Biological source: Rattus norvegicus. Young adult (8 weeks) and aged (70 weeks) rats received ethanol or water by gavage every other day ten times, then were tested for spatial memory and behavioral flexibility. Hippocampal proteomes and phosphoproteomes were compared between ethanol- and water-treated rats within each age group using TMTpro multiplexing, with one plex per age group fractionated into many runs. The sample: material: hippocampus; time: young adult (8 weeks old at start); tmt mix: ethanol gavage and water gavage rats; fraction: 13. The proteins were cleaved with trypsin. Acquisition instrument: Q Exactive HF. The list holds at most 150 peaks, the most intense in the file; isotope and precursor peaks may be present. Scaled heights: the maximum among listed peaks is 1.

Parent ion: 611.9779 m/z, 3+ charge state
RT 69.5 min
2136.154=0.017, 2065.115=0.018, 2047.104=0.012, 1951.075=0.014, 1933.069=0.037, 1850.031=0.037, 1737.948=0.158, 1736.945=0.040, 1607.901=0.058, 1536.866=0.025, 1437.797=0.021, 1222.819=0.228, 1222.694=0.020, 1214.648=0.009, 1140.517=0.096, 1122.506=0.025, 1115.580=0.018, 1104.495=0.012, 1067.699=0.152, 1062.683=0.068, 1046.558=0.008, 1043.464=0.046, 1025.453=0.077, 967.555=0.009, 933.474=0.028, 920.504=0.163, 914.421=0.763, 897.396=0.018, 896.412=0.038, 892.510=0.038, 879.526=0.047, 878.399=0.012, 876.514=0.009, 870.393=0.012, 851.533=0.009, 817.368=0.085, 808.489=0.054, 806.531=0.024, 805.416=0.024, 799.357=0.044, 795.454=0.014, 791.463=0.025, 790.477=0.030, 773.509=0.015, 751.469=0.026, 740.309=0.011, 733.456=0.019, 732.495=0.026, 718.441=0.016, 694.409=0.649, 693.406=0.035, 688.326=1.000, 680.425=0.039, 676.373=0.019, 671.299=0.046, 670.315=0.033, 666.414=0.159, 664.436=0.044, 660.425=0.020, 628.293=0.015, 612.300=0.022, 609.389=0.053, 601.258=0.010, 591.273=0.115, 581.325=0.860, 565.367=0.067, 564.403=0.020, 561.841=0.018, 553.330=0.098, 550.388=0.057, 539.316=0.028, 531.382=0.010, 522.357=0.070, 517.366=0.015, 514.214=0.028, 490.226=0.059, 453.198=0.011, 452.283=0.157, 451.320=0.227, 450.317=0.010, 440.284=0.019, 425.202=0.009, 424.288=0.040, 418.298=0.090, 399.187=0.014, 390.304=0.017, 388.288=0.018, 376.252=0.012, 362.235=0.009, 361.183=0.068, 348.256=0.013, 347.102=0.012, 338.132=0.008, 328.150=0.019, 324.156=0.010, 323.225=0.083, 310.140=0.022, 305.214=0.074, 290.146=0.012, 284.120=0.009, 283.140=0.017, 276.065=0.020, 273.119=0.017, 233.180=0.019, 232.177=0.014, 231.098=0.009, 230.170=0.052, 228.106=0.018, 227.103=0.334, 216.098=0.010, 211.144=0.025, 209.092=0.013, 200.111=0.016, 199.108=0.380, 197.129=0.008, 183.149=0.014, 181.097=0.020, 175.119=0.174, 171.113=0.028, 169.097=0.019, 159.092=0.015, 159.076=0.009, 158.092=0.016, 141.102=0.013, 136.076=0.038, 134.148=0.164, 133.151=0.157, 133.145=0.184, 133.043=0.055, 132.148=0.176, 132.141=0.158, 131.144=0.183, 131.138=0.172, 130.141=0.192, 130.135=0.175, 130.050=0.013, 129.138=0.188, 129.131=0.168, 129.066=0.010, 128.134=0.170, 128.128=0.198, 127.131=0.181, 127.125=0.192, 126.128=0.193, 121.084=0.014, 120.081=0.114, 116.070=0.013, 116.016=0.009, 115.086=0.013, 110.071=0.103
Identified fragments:
| m/z | ion |
|---|---|
| 175.119 | y1+ |
| 290.146 | y2+ |
| 361.183 | y3+ |
| 181.097 | y3++ |
| 490.226 | y4+ |
| 591.273 | y5+ |
| 688.326 | y6+ |
| 817.368 | y7+ |
| 914.421 | y8+ |
| 1043.464 | y9+ |
| 1140.517 | y10+ |
| 452.283 | b1+ |
| 581.325 | b2+ |
| 694.409 | b3+ |
| 791.463 | b4+ |
| 920.504 | b5+ |
| 158.092 | y1-NH3+ |
| 273.119 | y2-NH3+ |
| 670.315 | y6-H2O+ |
| 671.299 | y6-NH3+ |
| 799.357 | y7-H2O+ |
| 896.412 | y8-H2O+ |
| 897.396 | y8-NH3+ |
| 1025.453 | y9-H2O+ |
| 1122.506 | y10-H2O+ |
| 424.288 | a1+ |
| 553.330 | a2+ |
| 666.414 | a3+ |
| 892.510 | a5+ |
| 171.113 | internal-PT-CO |
| 183.149 | internal-IP-CO |
| 199.108 | internal-PT |
| 209.092 | internal-PE-H2O |
| 211.144 | internal-IP |
| 227.103 | internal-PE |
| 231.098 | internal-TE |
| 310.140 | internal-EPT-H2O |
| 324.156 | internal-PEP |
| 328.150 | internal-EPT |
| 399.187 | internal-PTEA |
| 425.202 | internal-PEPT |
| 453.198 | internal-PEPE |
| 514.214 | internal-PTEAD |
| 120.081 | immonium F |
| 305.214 | intact tag |
| 126.128 | tag reporter |
| 127.125 | tag reporter |
| 127.131 | tag reporter |
| 128.128 | tag reporter |
| 128.134 | tag reporter |
| 129.131 | tag reporter |
| 129.138 | tag reporter |
| 130.135 | tag reporter |
| 130.141 | tag reporter |
| 131.138 | tag reporter |
| 131.144 | tag reporter |
| 132.141 | tag reporter |
| 132.148 | tag reporter |
| 133.145 | tag reporter |
| 133.151 | tag reporter |
| 134.148 | tag reporter |
| 121.084 | immonium F isotope |
| 200.111 | internal-PT isotope |
| 228.106 | internal-PE isotope |
Candidate peptides: {"(+304.21)-FEIPEPEPTEADR": 0.99}
Elemental formula: C75[13C]7H125N17[15N]2O28
Monoisotopic mass: 1832.9117 Da
Bonds covered: 12 of 12
Order not fixed by the main ion series: none